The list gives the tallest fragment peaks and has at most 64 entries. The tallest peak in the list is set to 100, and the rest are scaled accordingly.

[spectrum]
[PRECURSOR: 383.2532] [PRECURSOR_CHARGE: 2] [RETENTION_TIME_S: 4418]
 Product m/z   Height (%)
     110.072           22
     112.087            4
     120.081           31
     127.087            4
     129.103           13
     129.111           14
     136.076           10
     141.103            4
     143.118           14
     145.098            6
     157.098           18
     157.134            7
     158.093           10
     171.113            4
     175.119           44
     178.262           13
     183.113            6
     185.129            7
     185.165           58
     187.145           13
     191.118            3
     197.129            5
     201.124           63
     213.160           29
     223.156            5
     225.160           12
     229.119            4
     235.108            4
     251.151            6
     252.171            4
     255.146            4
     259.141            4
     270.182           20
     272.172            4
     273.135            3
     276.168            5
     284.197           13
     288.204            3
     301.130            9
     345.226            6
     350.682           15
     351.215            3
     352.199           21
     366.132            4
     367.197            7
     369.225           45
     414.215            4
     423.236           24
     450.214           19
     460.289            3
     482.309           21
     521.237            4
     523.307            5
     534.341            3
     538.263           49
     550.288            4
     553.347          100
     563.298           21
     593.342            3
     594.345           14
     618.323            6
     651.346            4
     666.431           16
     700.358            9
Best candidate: VLALPPR (0.99)
Chemical formula: C36H64N10O8
Calculated monoisotopic mass: 764.4909 Da
Precursor mass error: +1.3 ppm
Backbone bonds with an ion: 6 of 6
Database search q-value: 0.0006
Source protein: Hypothetical conserved protein (RHE_CH03880, Q2K3G0)
Species: Rhizobium etli
Neutral mass: 764.492 Da
Labelled peaks: immonium R-NH3 (112.087), y1-NH3 (158.093), y1 (175.119), a2 (185.165), b2 (213.160), y2-NH3 (255.146), y2 (272.172), b3 (284.197), y3-H2O (351.215), y3-NH3 (352.199), y3 (369.225), y4 (482.309), y5 (553.347), y6 (666.431)

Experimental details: The analysed material came from Rhizobium etli CFN 42. Proteolytic enzyme: trypsin. Fragmentation: HCD; instrument: LTQ.